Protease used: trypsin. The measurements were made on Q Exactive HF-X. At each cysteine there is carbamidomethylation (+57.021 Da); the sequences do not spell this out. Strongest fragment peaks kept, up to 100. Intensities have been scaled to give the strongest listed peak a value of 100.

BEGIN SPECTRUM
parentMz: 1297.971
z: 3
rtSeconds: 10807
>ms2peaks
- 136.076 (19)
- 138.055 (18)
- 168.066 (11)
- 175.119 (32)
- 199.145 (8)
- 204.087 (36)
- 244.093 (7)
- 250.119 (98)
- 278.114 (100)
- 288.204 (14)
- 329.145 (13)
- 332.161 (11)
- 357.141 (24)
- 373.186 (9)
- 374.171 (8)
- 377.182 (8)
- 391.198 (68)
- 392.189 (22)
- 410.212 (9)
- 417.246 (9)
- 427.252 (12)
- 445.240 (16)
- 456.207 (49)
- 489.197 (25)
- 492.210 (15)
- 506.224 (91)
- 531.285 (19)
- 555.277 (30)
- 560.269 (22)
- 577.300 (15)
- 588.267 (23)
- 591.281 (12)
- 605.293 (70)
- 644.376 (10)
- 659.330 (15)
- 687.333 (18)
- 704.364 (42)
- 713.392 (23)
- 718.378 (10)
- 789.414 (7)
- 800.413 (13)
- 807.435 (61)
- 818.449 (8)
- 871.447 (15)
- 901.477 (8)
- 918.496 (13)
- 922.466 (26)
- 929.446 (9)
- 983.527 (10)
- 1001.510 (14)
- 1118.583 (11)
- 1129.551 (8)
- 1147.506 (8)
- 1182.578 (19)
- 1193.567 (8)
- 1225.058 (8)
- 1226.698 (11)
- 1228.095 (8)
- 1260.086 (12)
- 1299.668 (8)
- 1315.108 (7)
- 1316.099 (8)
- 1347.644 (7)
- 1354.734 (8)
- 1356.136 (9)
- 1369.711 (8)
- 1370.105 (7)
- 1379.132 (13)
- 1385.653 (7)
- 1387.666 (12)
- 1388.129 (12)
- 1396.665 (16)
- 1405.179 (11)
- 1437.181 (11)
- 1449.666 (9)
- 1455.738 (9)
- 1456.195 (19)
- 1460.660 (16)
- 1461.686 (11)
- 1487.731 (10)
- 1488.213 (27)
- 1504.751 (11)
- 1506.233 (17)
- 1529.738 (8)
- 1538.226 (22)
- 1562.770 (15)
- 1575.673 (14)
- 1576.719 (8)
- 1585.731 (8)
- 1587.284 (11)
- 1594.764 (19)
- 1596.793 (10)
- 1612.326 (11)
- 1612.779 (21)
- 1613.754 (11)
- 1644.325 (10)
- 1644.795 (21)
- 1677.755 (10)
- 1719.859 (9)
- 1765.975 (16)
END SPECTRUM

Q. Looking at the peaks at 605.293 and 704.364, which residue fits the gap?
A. The match is valine (V): gap 99.071, residue mass 99.068.

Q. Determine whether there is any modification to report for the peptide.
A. Yes, the peptide is modified: oxidation on M25.

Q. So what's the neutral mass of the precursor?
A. M = (m/z − 1.00728) × 3 = 3890.891 Da.

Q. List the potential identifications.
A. NYLDVVLTTVQQATQAQVDKTDYDM[+15.9949]IDYLNELR
Confidence: high

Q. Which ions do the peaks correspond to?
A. 278.114 -> b(2) | 250.119 -> a(2) | 506.224 -> b(4) | 605.293 -> b(5) | 391.198 -> b(3) | 807.435 -> y(6) | 704.364 -> b(6) | 175.119 -> y(1) | 922.466 -> y(7) | 489.197 -> b(4)-NH3 | 588.267 -> b(5)-NH3 | 1538.226 -> y(26)++ | 1182.578 -> y(9) | 136.076 -> immonium Y | 531.285 -> y(4) | 1594.764 -> y(27)++ | 687.333 -> b(6)-NH3 | 1506.233 -> y(26)-CH4SO++ | 1460.660 -> y(11) | 1562.770 -> y(27)-CH4SO++ | 577.300 -> a(5) | 1575.673 -> y(12) | 288.204 -> y(2) | 918.496 -> b(8) | 800.413 -> b(7)-NH3 | 1379.132 -> y(23)-NH3++ | 1387.666 -> y(23)++ | 1405.179 -> y(24)-CH4SO++ | 1118.583 -> y(9)-CH4SO | 1437.181 -> y(24)++ | 644.376 -> y(5) | 1487.731 -> y(25)++ | 1644.325 -> y(28)++ | 417.246 -> y(3) | 373.186 -> b(3)-H2O | 374.171 -> b(3)-NH3 | 1529.738 -> y(26)-NH3++ | 199.145 -> int. VV | 901.477 -> b(8)-NH3 | 1315.108 -> y(22)-NH3++ | 789.414 -> y(6)-H2O | 244.093 -> int. NE